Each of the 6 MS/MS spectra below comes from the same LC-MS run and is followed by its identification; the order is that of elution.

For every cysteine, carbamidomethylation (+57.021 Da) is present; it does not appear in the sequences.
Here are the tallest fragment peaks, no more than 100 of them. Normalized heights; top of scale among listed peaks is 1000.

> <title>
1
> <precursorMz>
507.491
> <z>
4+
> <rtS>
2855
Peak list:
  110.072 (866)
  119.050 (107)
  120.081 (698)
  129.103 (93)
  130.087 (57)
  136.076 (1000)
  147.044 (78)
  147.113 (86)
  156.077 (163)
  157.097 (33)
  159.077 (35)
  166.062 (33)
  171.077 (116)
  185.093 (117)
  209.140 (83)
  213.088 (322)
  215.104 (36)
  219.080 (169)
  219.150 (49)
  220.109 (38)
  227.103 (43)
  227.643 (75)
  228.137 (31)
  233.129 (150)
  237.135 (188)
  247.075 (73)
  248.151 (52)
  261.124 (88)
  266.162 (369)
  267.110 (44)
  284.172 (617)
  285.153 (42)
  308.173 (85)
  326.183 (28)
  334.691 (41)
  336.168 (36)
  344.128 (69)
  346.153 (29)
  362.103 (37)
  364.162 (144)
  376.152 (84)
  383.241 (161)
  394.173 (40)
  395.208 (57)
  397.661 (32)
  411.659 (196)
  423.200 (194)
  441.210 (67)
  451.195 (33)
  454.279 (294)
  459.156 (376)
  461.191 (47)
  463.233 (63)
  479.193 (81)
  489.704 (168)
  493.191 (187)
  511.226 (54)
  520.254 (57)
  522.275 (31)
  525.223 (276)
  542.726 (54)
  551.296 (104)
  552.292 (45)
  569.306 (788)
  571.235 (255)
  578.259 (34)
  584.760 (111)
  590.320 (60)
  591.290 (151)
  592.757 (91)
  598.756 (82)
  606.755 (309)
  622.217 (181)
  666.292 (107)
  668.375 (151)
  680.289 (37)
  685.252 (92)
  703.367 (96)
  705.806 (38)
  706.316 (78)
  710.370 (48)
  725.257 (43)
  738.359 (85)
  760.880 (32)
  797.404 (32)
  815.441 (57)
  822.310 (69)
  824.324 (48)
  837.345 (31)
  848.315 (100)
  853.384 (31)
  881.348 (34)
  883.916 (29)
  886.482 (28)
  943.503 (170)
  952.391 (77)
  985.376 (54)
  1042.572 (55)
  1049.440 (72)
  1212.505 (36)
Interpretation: YPDMDPEHVGAFVDAVHK (confident)
Monoisotopic mass: 2025.9255 Da; Bonds covered: 15 of 17; Protein match: Uroporphyrinogen decarboxylase (UROD, P06132); Protein's organism: Homo sapiens
What each peak is:
y1 147.11
y2 284.17
y3 383.24
y4 454.28
y4++ 227.64
y5 569.31
y5++ 285.15
y6 668.38
y6++ 334.69
y7 815.44
y8 886.48
y9 943.50
y10 1042.57
y11++ 590.32
y13++ 703.37
y14++ 760.88
y16++ 883.92
b2 261.12
b3 376.15
b5 622.22
b7 848.32
b8 985.38
b8++ 493.19
b9++ 542.73
b10++ 571.24
b11 1212.51
b11++ 606.76
b12++ 680.29
y1-H2O 129.10
y1-NH3 130.09
y2-H2O 266.16
y5-H2O 551.30
a2 233.13
VG internal 157.10
PD-CO internal 185.09
HV-CO internal 209.14
PD internal 213.09
VD internal 215.10
DM-CO internal 219.08
PE internal 227.10
VGA internal 228.14
HV internal 237.14
DM internal 247.08
EH internal 267.11
AVH internal 308.17
PDM internal 344.13
PEH-H2O internal 346.15
DMD internal 362.10
PEH internal 364.16
EHVG internal 423.20
PDMD internal 459.16
PEHV internal 463.23
DPEH internal 479.19
PEHVG internal 520.25
PEHVGA internal 591.29
PDMDPE internal 685.25
Imm-H 110.07
Imm-F 120.08
Imm-Y 136.08

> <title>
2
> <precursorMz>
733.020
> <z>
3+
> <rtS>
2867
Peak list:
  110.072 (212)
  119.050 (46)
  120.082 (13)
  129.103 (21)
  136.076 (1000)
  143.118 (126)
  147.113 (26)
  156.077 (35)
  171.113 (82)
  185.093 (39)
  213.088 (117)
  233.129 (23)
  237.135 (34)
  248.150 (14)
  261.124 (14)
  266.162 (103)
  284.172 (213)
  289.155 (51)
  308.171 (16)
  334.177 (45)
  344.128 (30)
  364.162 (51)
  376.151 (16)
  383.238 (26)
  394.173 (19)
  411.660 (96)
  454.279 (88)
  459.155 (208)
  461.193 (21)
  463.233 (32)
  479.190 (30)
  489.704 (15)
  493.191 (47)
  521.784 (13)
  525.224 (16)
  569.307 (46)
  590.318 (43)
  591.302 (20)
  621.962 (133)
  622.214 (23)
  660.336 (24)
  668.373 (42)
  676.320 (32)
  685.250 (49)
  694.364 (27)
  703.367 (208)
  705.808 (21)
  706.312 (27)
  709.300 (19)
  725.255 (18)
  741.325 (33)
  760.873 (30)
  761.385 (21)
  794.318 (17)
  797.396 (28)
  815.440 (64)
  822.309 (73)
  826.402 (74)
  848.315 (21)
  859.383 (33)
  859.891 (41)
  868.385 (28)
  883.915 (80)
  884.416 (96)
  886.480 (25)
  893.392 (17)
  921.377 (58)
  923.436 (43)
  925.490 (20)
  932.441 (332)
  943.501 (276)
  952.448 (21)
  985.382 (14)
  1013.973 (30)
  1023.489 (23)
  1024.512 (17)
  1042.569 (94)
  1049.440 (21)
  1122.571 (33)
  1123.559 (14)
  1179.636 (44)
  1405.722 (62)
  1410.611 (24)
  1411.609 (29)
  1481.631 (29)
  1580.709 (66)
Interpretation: GLYPDMDPEHVGAFVDAVHK (confident)
Monoisotopic mass: 2196.0310 Da; Bonds covered: 17 of 19; Protein match: Uroporphyrinogen decarboxylase (UROD, P06132); Protein's organism: Homo sapiens
What each peak is:
y1 147.11
y2 284.17
y3 383.24
y4 454.28
y5 569.31
y6 668.37
y7 815.44
y8 886.48
y9 943.50
y10 1042.57
y10++ 521.78
y11 1179.64
y11++ 590.32
y13 1405.72
y13++ 703.37
y14++ 760.87
y15++ 826.40
y16++ 883.92
y17++ 932.44
y17+++ 621.96
y18++ 1013.97
y18+++ 676.32
b2 171.11
b3 334.18
y1-H2O 129.10
y2-H2O 266.16
y9-H2O 925.49
y13-H2O++ 694.36
y17-H2O++ 923.44
a2 143.12
PD-CO internal 185.09
PD internal 213.09
YP-CO internal 233.13
HV internal 237.14
YP internal 261.12
AVH internal 308.17
PDM internal 344.13
PEH internal 364.16
YPD internal 376.15
PDMD internal 459.16
PEHV internal 463.23
DPEH internal 479.19
PDMDPE internal 685.25
Imm-H 110.07
Imm-F 120.08
Imm-Y 136.08
y16++ iso1 884.42

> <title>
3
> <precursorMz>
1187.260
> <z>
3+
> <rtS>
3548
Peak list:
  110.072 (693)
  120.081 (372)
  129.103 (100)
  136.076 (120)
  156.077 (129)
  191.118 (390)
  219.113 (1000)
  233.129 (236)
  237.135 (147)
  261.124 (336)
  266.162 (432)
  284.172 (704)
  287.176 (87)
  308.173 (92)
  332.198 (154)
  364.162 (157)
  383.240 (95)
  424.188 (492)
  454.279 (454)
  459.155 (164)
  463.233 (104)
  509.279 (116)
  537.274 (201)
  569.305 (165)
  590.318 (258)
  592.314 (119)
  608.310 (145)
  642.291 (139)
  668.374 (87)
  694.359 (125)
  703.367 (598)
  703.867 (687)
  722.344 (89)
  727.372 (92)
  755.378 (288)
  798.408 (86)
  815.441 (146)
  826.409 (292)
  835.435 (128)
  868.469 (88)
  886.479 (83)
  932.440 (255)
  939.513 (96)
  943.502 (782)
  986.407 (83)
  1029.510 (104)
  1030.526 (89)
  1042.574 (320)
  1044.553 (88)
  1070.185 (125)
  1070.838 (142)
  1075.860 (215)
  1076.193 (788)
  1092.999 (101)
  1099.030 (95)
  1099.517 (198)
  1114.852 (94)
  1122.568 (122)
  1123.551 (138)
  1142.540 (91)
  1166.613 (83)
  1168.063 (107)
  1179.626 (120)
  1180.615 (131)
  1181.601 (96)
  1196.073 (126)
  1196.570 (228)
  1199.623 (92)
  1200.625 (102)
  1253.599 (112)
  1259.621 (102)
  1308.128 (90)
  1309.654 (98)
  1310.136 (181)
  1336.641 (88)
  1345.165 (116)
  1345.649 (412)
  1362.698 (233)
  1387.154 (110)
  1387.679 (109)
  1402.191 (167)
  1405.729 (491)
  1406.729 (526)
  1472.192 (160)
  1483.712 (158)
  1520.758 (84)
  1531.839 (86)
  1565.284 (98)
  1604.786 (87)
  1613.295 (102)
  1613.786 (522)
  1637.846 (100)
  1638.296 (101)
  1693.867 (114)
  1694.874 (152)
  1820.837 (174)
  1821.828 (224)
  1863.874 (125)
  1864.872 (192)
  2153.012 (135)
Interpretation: FGPHRYIANLGHGLYPDMDPEHVGAFVDAVHK (probable)
Monoisotopic mass: 3558.7255 Da; Bonds covered: 17 of 31; Protein match: Uroporphyrinogen decarboxylase (UROD, P06132); Protein's organism: Homo sapiens
What each peak is:
y2 284.17
y3 383.24
y4 454.28
y5 569.31
y6 668.37
y7 815.44
y8 886.48
y9 943.50
y10 1042.57
y11 1179.63
y11++ 590.32
y13 1405.73
y13++ 703.37
y14 1520.76
y15++ 826.41
y17 1863.87
y17++ 932.44
y20++ 1099.03
y22++ 1196.07
y25++ 1345.17
y1-H2O 129.10
y2-H2O 266.16
y7-NH3 798.41
y8-H2O 868.47
y13-H2O++ 694.36
y25-NH3++ 1336.64
b8-NH3++ 463.23
LGH internal 308.17
PEH internal 364.16
PDMD internal 459.16
Imm-H 110.07
Imm-F 120.08
Imm-Y 136.08
y13++ iso1 703.87
y22++ iso1 1196.57
y13 iso1 1406.73
y17 iso1 1864.87

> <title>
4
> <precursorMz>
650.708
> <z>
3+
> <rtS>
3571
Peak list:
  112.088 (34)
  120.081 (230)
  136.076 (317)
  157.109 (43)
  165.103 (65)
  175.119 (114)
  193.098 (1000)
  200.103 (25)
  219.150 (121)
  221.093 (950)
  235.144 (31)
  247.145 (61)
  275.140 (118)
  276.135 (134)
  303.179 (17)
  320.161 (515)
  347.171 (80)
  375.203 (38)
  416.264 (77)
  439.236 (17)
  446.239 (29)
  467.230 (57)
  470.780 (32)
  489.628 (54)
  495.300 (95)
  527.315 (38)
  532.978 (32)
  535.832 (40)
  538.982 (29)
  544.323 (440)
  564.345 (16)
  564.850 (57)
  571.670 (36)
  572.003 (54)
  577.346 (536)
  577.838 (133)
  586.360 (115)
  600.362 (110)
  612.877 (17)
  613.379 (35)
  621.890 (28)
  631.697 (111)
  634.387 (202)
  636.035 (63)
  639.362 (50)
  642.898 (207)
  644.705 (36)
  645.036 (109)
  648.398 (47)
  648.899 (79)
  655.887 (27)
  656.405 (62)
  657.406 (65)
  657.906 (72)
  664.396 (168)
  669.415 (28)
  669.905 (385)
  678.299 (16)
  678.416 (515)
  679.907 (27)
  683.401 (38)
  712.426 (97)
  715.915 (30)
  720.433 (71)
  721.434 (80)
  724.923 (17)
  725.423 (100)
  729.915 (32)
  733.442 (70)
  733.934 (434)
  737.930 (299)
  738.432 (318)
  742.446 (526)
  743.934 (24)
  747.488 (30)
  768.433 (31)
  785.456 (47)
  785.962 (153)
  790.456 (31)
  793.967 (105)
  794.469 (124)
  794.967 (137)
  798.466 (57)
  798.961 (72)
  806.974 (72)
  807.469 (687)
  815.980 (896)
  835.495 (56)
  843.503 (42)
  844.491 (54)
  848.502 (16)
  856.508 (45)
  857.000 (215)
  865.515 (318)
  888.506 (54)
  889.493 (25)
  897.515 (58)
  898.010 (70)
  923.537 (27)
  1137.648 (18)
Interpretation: GYVFQAITLTRQRLAGR (confident)
Monoisotopic mass: 1949.0959 Da; Bonds covered: 11 of 16; Protein match: Uroporphyrinogen decarboxylase (UROD, P06132); Protein's organism: Homo sapiens
What each peak is:
y1 175.12
y3 303.18
y4 416.26
y9++ 535.83
y10++ 586.36
y11++ 642.90
y12++ 678.42
y13++ 742.45
y14++ 815.98
y14+++ 544.32
y15++ 865.52
y16+++ 631.70
b2 221.09
b3 320.16
b4 467.23
b16++ 888.51
y1-H2O 157.11
y6-NH3 683.40
y8-NH3++ 470.78
y9-NH3++ 527.32
y10-H2O++ 577.35
y10-NH3++ 577.84
y11-NH3++ 634.39
y12-H2O++ 669.42
y12-NH3++ 669.91
y13-H2O++ 733.44
y13-NH3++ 733.93
y14-H2O++ 806.97
y14-NH3++ 807.47
y15-NH3++ 857.00
a2 193.10
a4 439.24
prec-H2O+++ 644.71
prec-NH3+++ 645.04
QA internal 200.10
VF-CO internal 219.15
VF internal 247.15
FQ internal 276.14
FQA internal 347.17
VFQ internal 375.20
VFQA internal 446.24
Imm-R-NH3 112.09
Imm-F 120.08
Imm-Y 136.08

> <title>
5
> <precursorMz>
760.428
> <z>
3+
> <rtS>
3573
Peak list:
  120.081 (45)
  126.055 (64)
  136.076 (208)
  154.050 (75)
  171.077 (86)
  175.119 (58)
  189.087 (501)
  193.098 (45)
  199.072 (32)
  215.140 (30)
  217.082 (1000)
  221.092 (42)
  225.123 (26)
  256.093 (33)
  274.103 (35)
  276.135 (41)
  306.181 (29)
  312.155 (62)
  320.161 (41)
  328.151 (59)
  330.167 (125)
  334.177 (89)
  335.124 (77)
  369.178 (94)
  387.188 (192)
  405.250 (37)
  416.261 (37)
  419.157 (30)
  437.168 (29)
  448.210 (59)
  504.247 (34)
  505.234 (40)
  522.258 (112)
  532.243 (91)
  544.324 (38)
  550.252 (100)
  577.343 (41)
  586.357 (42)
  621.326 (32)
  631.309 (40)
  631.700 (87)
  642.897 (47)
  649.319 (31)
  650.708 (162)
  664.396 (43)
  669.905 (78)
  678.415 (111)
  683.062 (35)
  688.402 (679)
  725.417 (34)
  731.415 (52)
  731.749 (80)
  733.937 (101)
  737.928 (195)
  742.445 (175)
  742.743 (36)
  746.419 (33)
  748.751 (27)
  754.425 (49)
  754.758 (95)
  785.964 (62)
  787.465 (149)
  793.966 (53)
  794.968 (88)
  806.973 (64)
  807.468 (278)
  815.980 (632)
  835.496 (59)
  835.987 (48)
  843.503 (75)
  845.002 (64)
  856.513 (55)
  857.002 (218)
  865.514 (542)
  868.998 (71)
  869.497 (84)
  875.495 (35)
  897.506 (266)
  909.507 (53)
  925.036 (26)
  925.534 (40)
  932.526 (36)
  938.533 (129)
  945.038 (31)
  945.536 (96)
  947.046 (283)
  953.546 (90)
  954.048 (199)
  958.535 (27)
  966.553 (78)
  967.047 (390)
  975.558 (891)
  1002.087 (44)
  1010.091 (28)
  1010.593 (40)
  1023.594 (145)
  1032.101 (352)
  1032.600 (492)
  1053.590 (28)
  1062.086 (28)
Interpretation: SELGYVFQAITLTRQRLAGR (confident)
Monoisotopic mass: 2278.2546 Da; Bonds covered: 12 of 19; Protein match: Uroporphyrinogen decarboxylase (UROD, P06132); Protein's organism: Homo sapiens
What each peak is:
y1 175.12
y4 416.26
y10++ 586.36
y11++ 642.90
y12++ 678.42
y13++ 742.45
y14++ 815.98
y15++ 865.51
y16++ 947.05
y17++ 975.56
y17+++ 650.71
y18++ 1032.10
y18+++ 688.40
y19+++ 731.42
b2 217.08
b3 330.17
b4 387.19
b5 550.25
b6 649.32
y12-NH3++ 669.91
y13-NH3++ 733.94
y14-H2O++ 806.97
y14-NH3++ 807.47
y15-NH3++ 857.00
y16-NH3++ 938.53
y17-H2O++ 966.55
y17-NH3++ 967.05
y18-NH3++ 1023.59
b2-H2O 199.07
b3-H2O 312.16
b4-H2O 369.18
b5-H2O 532.24
b6-H2O 631.31
a2 189.09
a5 522.26
a6 621.33
prec-H2O+++ 754.43
prec-NH3+++ 754.76
GY-CO internal 193.10
IT internal 215.14
GY internal 221.09
FQ internal 276.14
GYV internal 320.16
LGY internal 334.18
Imm-F 120.08
Imm-Y 136.08
y19+++ iso1 731.75
y18++ iso1 1032.60

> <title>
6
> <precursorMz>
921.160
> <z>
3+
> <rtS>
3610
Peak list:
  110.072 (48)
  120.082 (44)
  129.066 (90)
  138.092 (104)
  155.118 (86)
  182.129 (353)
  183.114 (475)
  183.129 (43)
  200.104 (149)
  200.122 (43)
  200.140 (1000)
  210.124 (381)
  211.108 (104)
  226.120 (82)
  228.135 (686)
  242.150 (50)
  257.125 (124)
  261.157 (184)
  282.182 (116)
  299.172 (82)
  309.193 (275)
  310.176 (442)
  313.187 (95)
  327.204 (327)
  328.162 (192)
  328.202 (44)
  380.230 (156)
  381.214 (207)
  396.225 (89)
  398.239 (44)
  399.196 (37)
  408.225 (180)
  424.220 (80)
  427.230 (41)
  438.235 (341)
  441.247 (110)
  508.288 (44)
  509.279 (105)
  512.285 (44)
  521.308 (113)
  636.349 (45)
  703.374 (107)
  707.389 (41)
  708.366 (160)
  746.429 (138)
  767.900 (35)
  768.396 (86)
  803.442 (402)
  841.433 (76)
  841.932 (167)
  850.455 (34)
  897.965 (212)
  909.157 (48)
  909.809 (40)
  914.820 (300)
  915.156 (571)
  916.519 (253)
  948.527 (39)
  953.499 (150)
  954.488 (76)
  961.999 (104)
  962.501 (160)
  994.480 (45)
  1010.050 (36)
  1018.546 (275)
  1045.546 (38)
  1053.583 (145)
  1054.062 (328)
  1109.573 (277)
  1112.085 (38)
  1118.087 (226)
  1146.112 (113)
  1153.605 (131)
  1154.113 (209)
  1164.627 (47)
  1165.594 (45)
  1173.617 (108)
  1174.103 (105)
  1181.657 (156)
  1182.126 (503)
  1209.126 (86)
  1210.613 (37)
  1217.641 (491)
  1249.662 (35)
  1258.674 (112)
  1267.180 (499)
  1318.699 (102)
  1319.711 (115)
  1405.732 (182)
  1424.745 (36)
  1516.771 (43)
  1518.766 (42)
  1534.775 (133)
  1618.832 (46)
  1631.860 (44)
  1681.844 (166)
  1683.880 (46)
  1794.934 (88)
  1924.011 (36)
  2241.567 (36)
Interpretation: QVVAGAQALQLFESHAGHLGPQLFNK as its M+1 isotope (probable)
Monoisotopic mass: 2759.4507 Da; Bonds covered: 21 of 25; Protein match: Uroporphyrinogen decarboxylase (UROD, P06132); Protein's organism: Homo sapiens
What each peak is:
y2 261.16
y3 408.23
y4 521.31
y6 746.43
y7 803.44
y8 916.52
y9 1053.58
y11 1181.66
y12 1318.70
y13 1405.73
y13++ 703.37
y14 1534.78
y14++ 767.90
y15 1681.84
y15++ 841.43
y16 1794.93
y16++ 897.97
y17++ 962.00
y18++ 1018.55
y19++ 1054.06
y20++ 1118.09
y21++ 1153.61
y22++ 1182.13
y23++ 1217.64
y24++ 1267.18
b2 228.14
b3 327.20
b4 398.24
y11-NH3 1164.63
y14-H2O 1516.77
y17-NH3++ 953.50
y19-NH3++ 1045.55
y20-NH3++ 1109.57
y22-NH3++ 1173.62
y23-NH3++ 1209.13
y24-NH3++ 1258.67
b2-H2O 210.12
b2-NH3 211.11
b3-H2O 309.19
b3-NH3 310.18
b4-H2O 380.23
b4-NH3 381.21
b5-NH3 438.24
b6-H2O 508.29
b6-NH3 509.28
b7-H2O 636.35
b8-H2O 707.39
b8-NH3 708.37
b10-H2O 948.53
b14-H2O 1424.75
b22-NH3++ 1112.09
a2 200.14
prec-H2O+++ 914.82
prec-NH3+++ 915.16
AG internal 129.07
AQ internal 200.10
PQ internal 226.12
LQ internal 242.15
GAQ internal 257.13
VAGA internal 299.17
QAL internal 313.19
AGAQ internal 328.16
LGPQ internal 396.23
QALQ internal 441.25
Imm-H 110.07
Imm-F 120.08
y14++ iso1 768.40
y15++ iso1 841.93
y17++ iso1 962.50
y21++ iso1 1154.11
y12 iso1 1319.71

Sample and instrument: Biological source: Homo sapiens. Fragmentation was carried out by HCD.